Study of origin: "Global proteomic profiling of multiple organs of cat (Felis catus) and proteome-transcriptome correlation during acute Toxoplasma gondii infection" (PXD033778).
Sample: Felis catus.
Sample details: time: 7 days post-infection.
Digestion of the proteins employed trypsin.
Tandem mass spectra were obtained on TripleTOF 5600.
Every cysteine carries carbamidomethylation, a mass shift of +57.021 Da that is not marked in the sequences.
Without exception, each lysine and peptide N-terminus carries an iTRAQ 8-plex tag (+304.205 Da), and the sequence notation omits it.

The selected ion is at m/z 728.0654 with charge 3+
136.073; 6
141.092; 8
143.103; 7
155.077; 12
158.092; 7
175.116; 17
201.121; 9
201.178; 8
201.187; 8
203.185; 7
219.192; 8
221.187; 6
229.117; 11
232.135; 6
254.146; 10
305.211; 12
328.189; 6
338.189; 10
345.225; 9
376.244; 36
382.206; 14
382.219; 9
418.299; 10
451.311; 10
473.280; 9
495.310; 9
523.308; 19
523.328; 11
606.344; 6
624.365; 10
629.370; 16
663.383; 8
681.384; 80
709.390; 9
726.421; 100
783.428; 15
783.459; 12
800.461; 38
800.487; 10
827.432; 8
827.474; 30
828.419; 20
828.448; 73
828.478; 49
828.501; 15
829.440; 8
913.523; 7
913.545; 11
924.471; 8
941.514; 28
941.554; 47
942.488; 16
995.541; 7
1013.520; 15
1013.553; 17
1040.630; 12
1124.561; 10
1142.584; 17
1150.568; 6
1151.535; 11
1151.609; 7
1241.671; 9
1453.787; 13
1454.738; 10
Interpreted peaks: {"y1 +R": 175.116, "y3 +IG": 345.225, "y4 +Q": 473.280, "y6 +GV": 629.370, "y7 +P": 726.421, "y8 +T": 827.474, "y9 +D": 942.488, "y10 +A": 1013.553, "y11 +E": 1142.584, "y12 +V": 1241.671, "b1 +A": 376.244, "b2 +F": 523.328, "b3 +T": 624.365, "b4 +G": 681.384, "b5 +F": 828.448, "b6 +I": 941.554, "y1-17": 158.092, "y7-17": 709.390, "y10-18": 995.541, "y11-18": 1124.561, "b3-18": 606.344, "b4-18": 663.383, "a5": 800.461, "a6": 913.545, "int VE-28": 201.121, "int VE": 229.117, "int PGVQ": 382.206, "tag ion": 305.211}
Proposed peptide: AFTGFIVEADTPGVQIGR
Chance of being right: 0.99
PTMs: only the fixed ones
Theoretical neutral mass: 2181.1737 Da
Explained intensity: 61%
Bond coverage: 15 of 17
Protein match: Medium-chain specific acyl-CoA dehydrogenase, mitochondrial (ALDH1A3, A0ABI7Y1A1)
Protein positions: 278-295
Species: Felis catus
Residues the ladder does not order: G13-V14, I16-G17